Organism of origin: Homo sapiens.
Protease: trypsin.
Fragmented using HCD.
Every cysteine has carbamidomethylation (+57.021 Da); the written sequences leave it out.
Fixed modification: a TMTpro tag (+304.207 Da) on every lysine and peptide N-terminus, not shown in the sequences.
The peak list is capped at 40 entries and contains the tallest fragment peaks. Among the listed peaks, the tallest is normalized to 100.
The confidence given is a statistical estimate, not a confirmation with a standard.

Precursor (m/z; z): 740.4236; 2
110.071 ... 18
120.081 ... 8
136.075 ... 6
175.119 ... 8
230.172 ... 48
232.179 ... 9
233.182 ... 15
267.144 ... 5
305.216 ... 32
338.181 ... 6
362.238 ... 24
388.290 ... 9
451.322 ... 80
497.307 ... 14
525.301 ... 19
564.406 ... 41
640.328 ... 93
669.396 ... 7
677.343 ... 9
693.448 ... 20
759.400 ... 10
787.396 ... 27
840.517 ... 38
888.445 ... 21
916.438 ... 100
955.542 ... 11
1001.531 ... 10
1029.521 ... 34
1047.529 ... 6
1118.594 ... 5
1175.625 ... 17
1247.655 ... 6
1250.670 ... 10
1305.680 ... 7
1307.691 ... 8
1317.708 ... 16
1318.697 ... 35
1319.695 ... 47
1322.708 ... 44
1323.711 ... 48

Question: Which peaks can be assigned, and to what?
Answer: b(5) = 916.438, b(3) = 640.328, y(1) = 451.322, y(2) = 564.406, y(4) = 840.517, b(6) = 1029.521, cleaved tag = 305.216, b(4) = 787.396, b(1) = 362.238, a(5) = 888.445, y(3) = 693.448, b(2) = 525.301, a(2) = 497.307, y(5) = 955.542, a(6) = 1001.531, a(4) = 759.400, F immonium = 120.081, Y immonium = 136.075

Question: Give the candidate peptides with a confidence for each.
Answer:
1. GYDFEIK 0.99

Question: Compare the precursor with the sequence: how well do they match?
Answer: Taking 740.4206 as the calculated m/z, the error equals +4.1 ppm.

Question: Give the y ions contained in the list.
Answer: y1, y2, y3, y4 and y5.

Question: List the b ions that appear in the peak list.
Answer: b1, b2, b3, b4, b5 and b6.